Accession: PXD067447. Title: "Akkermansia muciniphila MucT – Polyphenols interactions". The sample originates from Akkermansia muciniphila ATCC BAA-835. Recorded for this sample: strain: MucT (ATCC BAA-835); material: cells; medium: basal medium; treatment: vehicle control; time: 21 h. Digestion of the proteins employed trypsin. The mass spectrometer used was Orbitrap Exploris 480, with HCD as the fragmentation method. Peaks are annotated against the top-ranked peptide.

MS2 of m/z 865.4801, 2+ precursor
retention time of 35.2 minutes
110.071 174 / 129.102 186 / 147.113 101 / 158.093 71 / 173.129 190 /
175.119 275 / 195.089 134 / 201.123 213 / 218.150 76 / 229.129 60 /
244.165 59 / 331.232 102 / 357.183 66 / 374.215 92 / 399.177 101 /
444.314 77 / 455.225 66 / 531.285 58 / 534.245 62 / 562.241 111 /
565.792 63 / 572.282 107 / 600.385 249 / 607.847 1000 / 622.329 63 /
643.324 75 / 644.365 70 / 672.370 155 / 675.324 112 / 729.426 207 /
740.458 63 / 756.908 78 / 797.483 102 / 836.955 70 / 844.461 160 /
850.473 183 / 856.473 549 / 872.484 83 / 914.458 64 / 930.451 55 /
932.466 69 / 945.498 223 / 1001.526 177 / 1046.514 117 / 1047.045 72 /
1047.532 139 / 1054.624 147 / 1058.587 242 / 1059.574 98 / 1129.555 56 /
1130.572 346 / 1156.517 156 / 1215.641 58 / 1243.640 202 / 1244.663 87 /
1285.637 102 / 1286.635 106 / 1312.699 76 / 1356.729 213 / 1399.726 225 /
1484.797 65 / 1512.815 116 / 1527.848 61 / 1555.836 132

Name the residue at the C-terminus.
Arginine, symbol R.

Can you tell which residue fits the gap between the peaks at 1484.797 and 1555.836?
Gap 71.039: alanine (A), residue mass 71.037.

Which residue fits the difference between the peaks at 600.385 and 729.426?
Delta = 129.041; match: glutamate (E) (residue mass 129.043).

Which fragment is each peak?
y1 +R 175.119 | y3 +QA 374.215 | y5 +IL 600.385 | y6 +E 729.426 | y8 +SE 945.498 | y9 +L 1058.587 | y10 2+ +R 607.847 | b2 +SI 201.123 | b6 672.370 | b8 +LS 872.484 | b9 +E 1001.526 | b10 +E 1130.572 | b10 2+ 565.792 | b11 +I 1243.640 | b11 2+ 622.329 | b12 +L 1356.729 | b13 +Q 1484.797 | b14 +A 1555.836 | y1-NH3 158.093 | y2-NH3 229.129 | y3-NH3 357.183 | y11-NH3 1312.699 | y12-NH3 1399.726 | y13-NH3 1512.815 | y13-NH3 2+ 756.908 | a2 173.129 | a14 1527.848 | parent-H2O 2+ 856.473

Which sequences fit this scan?
1. SILSDRLSEEILQAR: very high, 99%

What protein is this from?
threonine ammonia-lyase (Amuc_0585, B2UPE5), residues 21 to 35.

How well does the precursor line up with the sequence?
Expected m/z 865.4758; deviation +5.0 ppm.

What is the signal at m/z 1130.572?
The signal at m/z 1130.572 is annotated b10: the first 10 residues (SILSDRLSEE), charge 1+.

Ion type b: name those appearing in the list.
b2, b6, b8, b9, b10, b11, b12, b13 and b14.